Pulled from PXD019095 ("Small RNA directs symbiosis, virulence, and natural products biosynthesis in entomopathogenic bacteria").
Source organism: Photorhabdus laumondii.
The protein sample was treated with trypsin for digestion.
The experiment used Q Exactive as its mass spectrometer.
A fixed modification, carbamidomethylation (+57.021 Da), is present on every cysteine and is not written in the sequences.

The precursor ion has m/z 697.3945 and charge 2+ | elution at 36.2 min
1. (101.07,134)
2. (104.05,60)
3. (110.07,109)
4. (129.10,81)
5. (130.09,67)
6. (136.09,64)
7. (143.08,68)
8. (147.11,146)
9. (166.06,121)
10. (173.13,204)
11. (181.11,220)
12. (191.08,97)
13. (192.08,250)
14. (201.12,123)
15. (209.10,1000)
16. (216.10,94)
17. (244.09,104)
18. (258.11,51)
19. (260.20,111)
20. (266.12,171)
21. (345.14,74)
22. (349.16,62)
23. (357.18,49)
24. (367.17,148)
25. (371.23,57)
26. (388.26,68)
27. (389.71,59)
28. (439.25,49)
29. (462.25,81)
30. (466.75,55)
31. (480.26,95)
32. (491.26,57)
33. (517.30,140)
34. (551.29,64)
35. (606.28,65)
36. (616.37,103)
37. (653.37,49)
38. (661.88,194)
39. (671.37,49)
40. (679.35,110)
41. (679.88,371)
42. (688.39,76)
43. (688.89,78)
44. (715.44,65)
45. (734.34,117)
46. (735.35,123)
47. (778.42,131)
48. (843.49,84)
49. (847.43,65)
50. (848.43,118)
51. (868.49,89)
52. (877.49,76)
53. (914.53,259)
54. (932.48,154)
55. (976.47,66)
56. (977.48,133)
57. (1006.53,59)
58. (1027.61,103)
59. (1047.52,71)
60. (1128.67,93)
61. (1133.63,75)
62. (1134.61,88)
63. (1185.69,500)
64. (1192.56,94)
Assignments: 147.11 [y1 +K]; 260.20 [y2 +I]; 388.26 [y3 +Q]; 517.30 [y4 +E]; 616.37 [y5 +V]; 715.44 [y6 +V]; 843.49 [y7 +Q]; 914.53 [y8 +A]; 1027.61 [y9 +I]; 1128.67 [y10 +T]; 1185.69 [y11 +G]; 661.88 [y12^2 +H]; 209.10 [b2 +AH]; 266.12 [b3 +G]; 367.17 [b4 +T]; 480.26 [b5 +I]; 551.29 [b6 +A]; 679.35 [b7 +Q]; 778.42 [b8 +V]; 389.71 [b8^2]; 877.49 [b9 +V]; 439.25 [b9^2]; 1006.53 [b10 +E]; 129.10 [y1-18]; 130.09 [y1-17]; 371.23 [y3-17]; 349.16 [b4-18]; 462.25 [b5-18]; 181.11 [a2]; 688.39 [precursor-18^2]; 688.89 [precursor-17^2]; 258.11 [EQ internal]; 357.18 [VEQ internal]; 101.07 [imm(Q)]; 110.07 [imm(H)]
Candidate: AHGTIAQVVEQIK (99%)
Modified residues: none
Calculated monoisotopic mass: 1392.7725 Da
Error: +1.4 ppm
Intensity explained: 61%
Cleavages seen: 12 of 12
From protein: 1-acyl-sn-glycerol-3-phosphate acyltransferase (GPY51_09675, A0A6L9JN36)
Taxon: Photorhabdus laumondii
Measured neutral mass: 1392.774 Da
Residues the ladder does not order: none